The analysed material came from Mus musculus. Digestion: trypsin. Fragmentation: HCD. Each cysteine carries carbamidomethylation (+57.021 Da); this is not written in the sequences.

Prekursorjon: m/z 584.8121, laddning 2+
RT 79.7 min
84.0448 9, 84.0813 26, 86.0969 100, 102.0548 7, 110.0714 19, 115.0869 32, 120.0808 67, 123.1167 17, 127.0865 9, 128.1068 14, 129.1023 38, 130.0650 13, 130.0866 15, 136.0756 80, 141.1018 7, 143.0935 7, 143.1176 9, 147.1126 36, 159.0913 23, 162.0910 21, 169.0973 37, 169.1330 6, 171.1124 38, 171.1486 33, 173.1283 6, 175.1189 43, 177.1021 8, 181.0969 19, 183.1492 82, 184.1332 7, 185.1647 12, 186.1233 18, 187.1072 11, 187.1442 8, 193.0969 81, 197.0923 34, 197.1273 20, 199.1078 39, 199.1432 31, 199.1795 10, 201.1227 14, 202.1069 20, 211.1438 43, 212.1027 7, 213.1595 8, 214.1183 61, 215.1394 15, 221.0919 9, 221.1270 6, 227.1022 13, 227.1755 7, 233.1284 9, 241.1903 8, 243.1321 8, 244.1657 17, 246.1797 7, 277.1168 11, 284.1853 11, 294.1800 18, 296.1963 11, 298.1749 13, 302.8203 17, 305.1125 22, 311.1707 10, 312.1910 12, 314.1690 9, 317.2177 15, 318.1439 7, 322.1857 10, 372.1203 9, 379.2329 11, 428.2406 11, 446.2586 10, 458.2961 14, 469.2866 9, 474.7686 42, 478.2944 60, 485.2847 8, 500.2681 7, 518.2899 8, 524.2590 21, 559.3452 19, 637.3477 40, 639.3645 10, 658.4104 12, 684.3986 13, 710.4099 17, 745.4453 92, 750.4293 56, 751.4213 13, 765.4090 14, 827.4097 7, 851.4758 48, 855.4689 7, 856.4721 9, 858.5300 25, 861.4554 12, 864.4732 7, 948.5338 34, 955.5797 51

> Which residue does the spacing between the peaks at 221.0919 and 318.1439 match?
The spacing comes out at 97.0520. That corresponds to proline (P), residue mass 97.0528.

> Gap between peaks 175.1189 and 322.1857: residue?
The interval measures 147.0668 and matches phenylalanine (F), residue mass 147.0684.

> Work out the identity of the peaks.
- y1, 175.1189
- y2, 322.1857
- y3, 524.2590
- y4, 637.3477
- y5, 750.4293
- y6, 851.4758
- y7, 948.5338
- y7(2+), 474.7686
- b2, 221.0919
- b3, 318.1439
- a2, 193.0969
- int. PTL-H2O, 294.1800
- int. PTL, 312.1910
- imm(L/I), 86.0969
- imm(F), 120.0808
- imm(Y), 136.0756
- imm(W), 159.0913

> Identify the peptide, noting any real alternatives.
1. GYPTLLW[Oxidation]FR: very likely